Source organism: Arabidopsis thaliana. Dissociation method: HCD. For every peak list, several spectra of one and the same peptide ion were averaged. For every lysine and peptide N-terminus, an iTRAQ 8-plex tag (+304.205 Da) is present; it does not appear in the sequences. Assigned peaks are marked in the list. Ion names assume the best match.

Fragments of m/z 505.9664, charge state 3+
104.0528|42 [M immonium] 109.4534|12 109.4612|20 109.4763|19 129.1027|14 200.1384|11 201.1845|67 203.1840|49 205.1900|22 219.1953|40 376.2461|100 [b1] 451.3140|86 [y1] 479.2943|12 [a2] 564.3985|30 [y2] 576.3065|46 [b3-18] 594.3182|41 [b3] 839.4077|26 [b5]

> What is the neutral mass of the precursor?
Evaluating 3 × (m/z − 1.00728) gives 1514.877 Da.

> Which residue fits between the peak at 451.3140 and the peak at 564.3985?
Observed difference: 113.0845. Matching residue: leucine or isoleucine (L/I). Residue mass: 113.0841.

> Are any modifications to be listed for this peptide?
No.

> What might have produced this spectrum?
AMSMNLLK (confidence 99%)

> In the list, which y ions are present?
y1 and y2.